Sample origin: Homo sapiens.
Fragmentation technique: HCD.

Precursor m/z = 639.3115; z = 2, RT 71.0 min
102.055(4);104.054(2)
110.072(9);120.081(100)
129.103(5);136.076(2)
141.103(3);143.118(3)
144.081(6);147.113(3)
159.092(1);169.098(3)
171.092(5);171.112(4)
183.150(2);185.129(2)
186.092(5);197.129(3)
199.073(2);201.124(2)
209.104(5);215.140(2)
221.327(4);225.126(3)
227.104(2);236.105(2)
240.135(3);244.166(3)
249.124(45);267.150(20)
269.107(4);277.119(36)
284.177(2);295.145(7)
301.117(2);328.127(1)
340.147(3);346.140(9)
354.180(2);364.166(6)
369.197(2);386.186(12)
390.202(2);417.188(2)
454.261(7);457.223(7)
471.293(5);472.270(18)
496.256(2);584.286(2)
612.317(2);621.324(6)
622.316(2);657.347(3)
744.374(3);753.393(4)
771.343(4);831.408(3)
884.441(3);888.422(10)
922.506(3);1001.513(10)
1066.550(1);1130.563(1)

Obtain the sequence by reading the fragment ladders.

The precursor, m/z 639.3115 with charge state 2+, has neutral mass 1276.608 Da.

Reading from the C-terminal end, the y series starts at water plus a proton (19.018):
y2 249.124: +230.106 = a gap consistent with E + T, or M + V
y3 386.186: +137.062 = H
y4 457.223: +71.037 = A
y6 657.347: +200.124 = a gap consistent with L/I + S, or T + V
y7 744.374: +87.027 = S
y8 831.408: +87.034 = S
y9 888.422: +57.014 = G
y10 1001.513: +113.091 = L/I
y11 1130.563: +129.050 = E
Taking the last y ion from MH+ leaves 147.05 = F

b ladder, read from the N-terminal end, beginning with a proton (1.007):
b2 277.119: +276.112 = a gap consistent with E + F
b3 390.202: +113.083 = L/I

Together the steps give FELGSS{200.124}AH{230.106}, with each open stretch written as its mass. L is written for L/I.

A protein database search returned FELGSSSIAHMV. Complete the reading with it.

Gap 200.124 -> SI (200.116)
Gap 230.106 -> MV (230.109)
Whole peptide: calculated 1276.612 Da, measured 1276.608.

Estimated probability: 99%
Matched peaks: [(102.055, "Imm-E"), (104.054, "Imm-M"), (110.072, "Imm-H"), (120.081, "Imm-F"), (143.118, "int(LG-CO)"), (171.112, "int(LG)"), (185.129, "int(IA)"), (201.124, "int(SI)"), (209.104, "int(AH)"), (249.124, "y2"), (269.107, "int(HM)"), (277.119, "b2"), (340.147, "int(AHM)"), (386.186, "y3"), (390.202, "b3"), (457.223, "y4"), (657.347, "y6"), (744.374, "y7"), (831.408, "y8"), (888.422, "y9"), (1001.513, "y10"), (1130.563, "y11")]